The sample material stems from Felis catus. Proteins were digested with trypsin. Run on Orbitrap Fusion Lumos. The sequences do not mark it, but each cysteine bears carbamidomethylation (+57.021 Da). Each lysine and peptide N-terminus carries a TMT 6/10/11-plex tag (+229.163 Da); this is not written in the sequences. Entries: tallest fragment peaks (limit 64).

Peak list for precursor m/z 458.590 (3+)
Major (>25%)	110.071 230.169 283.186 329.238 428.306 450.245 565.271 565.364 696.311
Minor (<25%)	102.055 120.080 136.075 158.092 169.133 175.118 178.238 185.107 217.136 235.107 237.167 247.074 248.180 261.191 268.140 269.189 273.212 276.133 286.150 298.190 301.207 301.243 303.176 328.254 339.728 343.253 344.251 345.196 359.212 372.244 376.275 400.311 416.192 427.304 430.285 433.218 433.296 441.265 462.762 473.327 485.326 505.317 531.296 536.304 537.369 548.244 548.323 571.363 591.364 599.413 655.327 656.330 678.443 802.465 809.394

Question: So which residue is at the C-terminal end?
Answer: The residue is arginine (R).

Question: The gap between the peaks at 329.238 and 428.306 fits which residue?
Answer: Here the gap is 99.068, a match for valine (V) with its residue mass of 99.068.

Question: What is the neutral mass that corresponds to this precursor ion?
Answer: It comes to 1372.748 Da, via (m/z − 1.00728) × 3.

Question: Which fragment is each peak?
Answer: y1+ = 175.118, y2+ = 303.176, y3+ = 450.245, y4+ = 565.271, y5+ = 696.311, y6+ = 809.394, b1+ = 329.238, b2+ = 428.306, b3+ = 565.364, b3++ = 283.186, b4+ = 678.443, b4++ = 339.728, b6++ = 462.762, y1-NH3+ = 158.092, y2-NH3+ = 286.150, y3-NH3+ = 433.218, y4-NH3+ = 548.244, a1+ = 301.243, a2+ = 400.311, a3+ = 537.369, int MD = 247.074, int FQ = 276.133, imm. H = 110.071, imm. F = 120.080, whole tag = 230.169

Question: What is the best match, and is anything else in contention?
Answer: VVHIMDFQR [0.99]

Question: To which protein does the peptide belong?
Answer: Matrin 3 (MATR3, A0ABI7ZM62), residues 399 to 407.

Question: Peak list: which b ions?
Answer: b1, b2, b3, b4 and b6.

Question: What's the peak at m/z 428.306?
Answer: The peak at m/z 428.306 is the ion b2+, which here means the first 2 residues (VV), charge 1+.